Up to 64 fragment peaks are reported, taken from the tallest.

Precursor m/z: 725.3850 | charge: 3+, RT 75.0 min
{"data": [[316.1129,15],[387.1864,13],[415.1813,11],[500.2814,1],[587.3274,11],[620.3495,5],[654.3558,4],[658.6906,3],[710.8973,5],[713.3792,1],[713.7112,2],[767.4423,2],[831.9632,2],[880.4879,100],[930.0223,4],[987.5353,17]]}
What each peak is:
500.2814: y4
654.3558: y12²⁺
710.8973: y13²⁺ +I
767.4423: y14²⁺ +I
831.9632: y15²⁺ +E
880.4879: y16²⁺ +P
930.0223: y17²⁺ +V
620.3495: y17³⁺
987.5353: y18²⁺ +D
658.6906: y18³⁺
316.1129: b3 +AED
415.1813: b4 +V
387.1864: a4
Assignment: AEDVPEIISEHLVGGKPVER (0.90)
Calculated monoisotopic mass: 2173.1379 Da | Explained intensity: 92% | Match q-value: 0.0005 | Neutral mass: 2173.133 Da | Order taken from the database: A1-E2, S9-K16, P17-R20

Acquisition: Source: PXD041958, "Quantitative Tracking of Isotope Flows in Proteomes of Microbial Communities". Proteolysis: trypsin. How were the spectra acquired? On LTQ Orbitrap Velos, using CID.